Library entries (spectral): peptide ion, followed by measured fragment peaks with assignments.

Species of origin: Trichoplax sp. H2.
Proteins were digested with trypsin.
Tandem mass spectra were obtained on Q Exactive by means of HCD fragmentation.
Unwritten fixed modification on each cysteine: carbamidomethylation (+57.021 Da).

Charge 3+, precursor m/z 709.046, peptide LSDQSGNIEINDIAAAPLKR
```
726.461  100 y7+
513.350  58 y4+
655.424  56 y6+
201.123  46 b2+
584.386  36 y5+
173.128  34 a2+
1068.616  34 y10+
841.964  31 y16++ isotope
841.462  27 y16++
839.544  26 y8+
175.119  26 y1+
244.092  20 int. DQ
655.872  19 y12++
1310.735  18 y12+
1181.699  18 y11+
797.951  18 y15++
343.160  17 int. IND
333.176  17
331.125  16 int. SDQ
954.578  15 y9+
591.355  15 y11++
298.139  15 b3-H2O+
1007.014  13
896.981  13 y17-NH3++
203.066  12 int. SD
316.149  12 b3+
712.419  12 y13++
230.077  12 int. ND
963.001  12 y18++
259.104  11 int. SGN
363.736  11 y7++
483.219  11
702.296  11 b7+
1007.533  11
798.465  10
1006.527  10 y19++
414.198  10 int. GNIE
577.332  9
444.208  9 b4+
257.179  9 y4++
```
Conf.: near certain, 99%

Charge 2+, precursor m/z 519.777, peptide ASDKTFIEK
```
299.061  100
129.102  45 y1-H2O+
281.051  38
149.045  35
147.113  33 y1+
84.081  27 immonium K-NH3
167.055  22
416.036  19
130.086  19 y1-NH3+
86.097  19 immonium L/I
415.036  17
73.047  16
344.976  15
258.144  15 y2-H2O+
484.259  14 y8++
637.355  12 y5+
510.771  11 precursor-H2O++
359.028  11
131.081  10 a2+
489.252  9
221.084  8
276.154  8 y2+
150.045  8
159.076  7 b2+
223.063  7
440.744  7 y7++
239.094  7
72.081  6
880.470  6 y7+
240.133  6
91.058  6
102.055  6 immonium E
383.227  6 y6++
650.312  6 b6+
226.118  5
341.016  5
147.065  5
244.129  4
765.449  4 y6+
110.072  4
```
Conf.: near certain, 99%

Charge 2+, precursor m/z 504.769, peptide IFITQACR
```
86.097  100 immonium L/I
263.139  80
233.165  61 a2+
120.081  61 immonium F
129.103  30
400.985  29
261.160  23 b2+
635.294  23 y5+
418.996  23
748.381  20 y6+
73.048  19
70.066  18
72.082  17
149.045  16
175.119  16 y1+
84.082  14
84.045  13 immonium Q-NH3
747.388  11
299.063  11
101.072  10 immonium Q
297.120  9
232.141  8
96.757  8
622.298  8
244.164  8
219.116  8
187.145  8
167.056  7
147.113  7
136.076  7
195.077  7
281.051  6
288.204  6
74.061  6 immonium T
534.247  6 y4+
259.074  6
693.330  5
91.058  5
301.059  5
269.125  5
```
Conf.: near certain, 98%

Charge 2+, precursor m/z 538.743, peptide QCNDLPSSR
```
446.235  100 y4+
175.119  65 y1+
529.737  54 precursor-H2O++
559.318  34 y5+
501.140  34 b4-NH3+
200.139  24
86.097  20 immonium L/I
272.069  19 b2-NH3+
101.071  19 a1+
129.066  18
84.045  18 immonium Q-NH3
84.081  17
903.422  17
183.113  15
788.388  15 y7+
424.709  14
500.152  14 b4-H2O+
96.758  14
674.342  13 y6+
808.346  12
129.103  11
253.166  8
295.103  7
386.112  7 b3-NH3+
301.059  7
349.180  7 y3+
244.075  7
110.071  6
112.087  6 immonium R-NH3
784.410  6
848.416  6
243.091  6
691.338  6
289.096  6 b2+
550.258  6
484.113  6
146.093  6
299.061  5
230.076  5 int. ND
370.172  5
```
Conf.: near certain, 99%

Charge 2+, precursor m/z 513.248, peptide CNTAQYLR
```
129.102  100
147.112  99
72.081  85
86.097  75 immonium L/I
96.758  74
84.081  73
133.043  72 a1+
120.081  69
221.129  65
88.040  64
175.119  59 y1+
132.077  54
136.076  51 immonium Y
751.397  50
275.081  47 b2+
84.045  46 immonium Q-NH3
203.102  46
451.267  41 y3+
650.361  28 y5+
101.071  28 immonium Q
130.086  26
230.058  23
258.053  22 b2-NH3+
184.072  22
579.316  20 y4+
246.182  20
87.056  18 immonium N
376.130  17 b3+
795.382  17
495.729  15
74.061  15 immonium T
231.097  14
419.716  14
666.343  13
176.107  13
217.135  12
250.062  12
174.168  11
118.108  11
80.105  10
```
Conf.: very likely, 90%